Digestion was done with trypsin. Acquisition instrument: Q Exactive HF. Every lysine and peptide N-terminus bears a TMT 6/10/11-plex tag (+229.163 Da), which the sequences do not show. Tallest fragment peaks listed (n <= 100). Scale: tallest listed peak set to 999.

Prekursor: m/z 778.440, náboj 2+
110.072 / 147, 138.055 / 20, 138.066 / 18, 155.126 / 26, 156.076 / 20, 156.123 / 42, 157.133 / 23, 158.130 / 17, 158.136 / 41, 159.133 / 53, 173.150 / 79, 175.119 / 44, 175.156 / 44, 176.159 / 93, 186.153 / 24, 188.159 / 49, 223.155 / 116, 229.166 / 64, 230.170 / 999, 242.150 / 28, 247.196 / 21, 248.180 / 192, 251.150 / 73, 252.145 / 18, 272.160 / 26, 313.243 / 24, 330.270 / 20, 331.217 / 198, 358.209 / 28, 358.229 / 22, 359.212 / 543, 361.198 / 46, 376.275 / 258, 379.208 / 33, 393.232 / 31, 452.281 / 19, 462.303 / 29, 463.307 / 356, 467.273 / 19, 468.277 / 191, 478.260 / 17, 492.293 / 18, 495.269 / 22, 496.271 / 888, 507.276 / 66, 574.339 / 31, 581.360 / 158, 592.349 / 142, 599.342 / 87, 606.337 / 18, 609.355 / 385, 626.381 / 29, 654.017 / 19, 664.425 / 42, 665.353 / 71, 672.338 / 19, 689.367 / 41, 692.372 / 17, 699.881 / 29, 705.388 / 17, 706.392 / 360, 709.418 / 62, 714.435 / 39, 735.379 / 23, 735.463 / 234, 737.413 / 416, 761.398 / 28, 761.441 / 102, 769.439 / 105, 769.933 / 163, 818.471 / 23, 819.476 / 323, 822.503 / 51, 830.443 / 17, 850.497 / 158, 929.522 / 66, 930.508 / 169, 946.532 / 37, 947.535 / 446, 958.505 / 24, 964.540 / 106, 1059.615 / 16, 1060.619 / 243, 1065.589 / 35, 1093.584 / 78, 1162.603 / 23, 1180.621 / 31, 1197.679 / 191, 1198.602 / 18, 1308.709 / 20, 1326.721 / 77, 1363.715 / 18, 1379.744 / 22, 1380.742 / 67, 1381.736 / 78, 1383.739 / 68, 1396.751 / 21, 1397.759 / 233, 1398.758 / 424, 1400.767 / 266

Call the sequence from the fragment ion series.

Precursor m/z 778.440, charge 2+, neutral mass 1554.865 Da.

Beginning at water plus a proton (19.018), read the y ions from the C-terminus:
y1 376.275: +357.257 = K(+229.16)
y2 463.307: +87.032 = S
y3 592.349: +129.042 = E
y4 706.392: +114.043 = N
y5 819.476: +113.084 = L/I
y6 947.535: +128.059 = Q
y7 1060.619: +113.084 = L/I
y8 1197.679: +137.060 = H
Taking the last y ion from MH+ leaves 358.19 = E with the terminal +229.16

b ions: N-terminus first, starting mass one proton (1.007):
b1 359.212: +358.205 = E with the terminal +229.16
b2 496.271: +137.059 = H
b3 609.355: +113.084 = L/I
b4 737.413: +128.058 = Q
b5 850.497: +113.084 = L/I
b6 964.540: +114.043 = N
b7 1093.584: +129.044 = E
b8 1180.621: +87.037 = S
MH+ less water exceeds the last b ion by 357.24, corresponding to K(+229.16)

The sequence assigned to this spectrum is EHIQLNESK, and its computed mass is 1554.877 Da. The mass differences alone cannot distinguish L from I.

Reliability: 0.99
What each peak is:
m/z 110.072: immonium H
m/z 223.155: HI-CO internal
m/z 230.170: tag ion
m/z 242.150: IQ internal
m/z 251.150: HI internal
m/z 331.217: a1
m/z 359.212: b1
m/z 376.275: y1
m/z 379.208: HIQ internal
m/z 463.307: y2
m/z 468.277: a2
m/z 478.260: b2-H2O
m/z 492.293: HIQL internal
m/z 496.271: b2
m/z 574.339: y3-H2O
m/z 581.360: a3
m/z 592.349: y3
m/z 599.342: y8++
m/z 609.355: b3
m/z 689.367: y4-NH3
m/z 706.392: y4
m/z 709.418: a4
m/z 737.413: b4
m/z 769.439: prec-H2O++
m/z 769.933: prec-NH3++
m/z 819.476: y5
m/z 822.503: a5
m/z 850.497: b5
m/z 929.522: y6-H2O
m/z 930.508: y6-NH3
m/z 946.532: b6-H2O
m/z 947.535: y6
m/z 964.540: b6
m/z 1060.619: y7
m/z 1065.589: a7
m/z 1093.584: b7
m/z 1162.603: b8-H2O
m/z 1180.621: b8
m/z 1197.679: y8